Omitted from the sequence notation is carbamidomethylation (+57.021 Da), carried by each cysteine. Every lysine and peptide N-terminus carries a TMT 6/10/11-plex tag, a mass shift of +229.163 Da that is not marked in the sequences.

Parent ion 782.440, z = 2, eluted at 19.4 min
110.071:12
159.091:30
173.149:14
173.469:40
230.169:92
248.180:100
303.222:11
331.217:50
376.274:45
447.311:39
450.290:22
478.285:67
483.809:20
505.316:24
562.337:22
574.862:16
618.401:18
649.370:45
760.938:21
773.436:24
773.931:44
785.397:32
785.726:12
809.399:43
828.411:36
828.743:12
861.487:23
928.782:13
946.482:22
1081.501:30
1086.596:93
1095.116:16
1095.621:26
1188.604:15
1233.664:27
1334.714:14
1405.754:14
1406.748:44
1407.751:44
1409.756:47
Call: TFPQNEIEK (very high)
PTMs: only the fixed ones
Formula: C65[13C]8H116N14[15N]2O21
Monoisotopic mass: 1562.8710 Da
Share of listed intensity explained: 44%
Cleavages seen: 6 of 8
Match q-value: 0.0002
Protein's organism: Chaetomium thermophilum
Precursor neutral mass: 1562.865 Da
Fragment ions: y7 (1086.596), whole tag (230.169), b2 (478.285), b1 (331.217), y1 (376.274), prec-NH3++ (773.931), y8 (1233.664), prec-H2O++ (773.436), y2 (505.316), y5 (861.487), b6 (946.482), a2 (450.290), y3 (618.401), b8 (1188.604), a1 (303.222)

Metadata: The sample material stems from Thermochaetoides thermophila. Sample conditions: strain: CGMCC 3.17990; material: mycelium; medium: CCM medium; time: 3 days growth; temperature: 30, 50 and 55 °C mixed in one TMT set; fraction: 14. Enzyme: trypsin. Spectra were acquired by HCD fragmentation; the instrument was Q Exactive Plus.